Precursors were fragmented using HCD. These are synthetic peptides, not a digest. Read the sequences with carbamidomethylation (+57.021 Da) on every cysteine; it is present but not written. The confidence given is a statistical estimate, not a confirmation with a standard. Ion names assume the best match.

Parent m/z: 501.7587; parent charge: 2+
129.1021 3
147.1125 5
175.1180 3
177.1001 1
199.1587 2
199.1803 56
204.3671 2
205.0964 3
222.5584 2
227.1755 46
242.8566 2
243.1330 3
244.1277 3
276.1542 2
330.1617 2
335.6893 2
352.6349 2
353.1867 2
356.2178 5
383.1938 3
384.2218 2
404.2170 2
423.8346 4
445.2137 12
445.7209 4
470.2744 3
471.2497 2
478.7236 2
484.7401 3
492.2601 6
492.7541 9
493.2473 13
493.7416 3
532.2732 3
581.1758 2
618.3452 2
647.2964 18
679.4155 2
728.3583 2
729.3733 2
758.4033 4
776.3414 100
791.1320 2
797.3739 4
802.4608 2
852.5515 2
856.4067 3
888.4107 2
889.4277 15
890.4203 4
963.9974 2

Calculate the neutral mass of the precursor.
Evaluating 2 × (m/z − 1.00728) gives 1001.503 Da.

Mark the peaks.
{"147.1125": "y1", "276.1542": "y2", "404.2170": "y3", "532.2732": "y4", "647.2964": "y5", "776.3414": "y6", "889.4277": "y7", "445.2137": "y7^2+", "227.1755": "b2", "356.2178": "b3", "471.2497": "b4", "856.4067": "b7", "129.1021": "y1-18", "199.1803": "a2", "492.7541": "parent-18^2+", "493.2473": "parent-17^2+", "243.1330": "internal-LE"}

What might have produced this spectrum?
* LLEDQQEK (confidence 99%)

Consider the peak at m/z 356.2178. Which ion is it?
The peak at m/z 356.2178 is the ion b3, which here means the first 3 residues (LLE), charge 1+.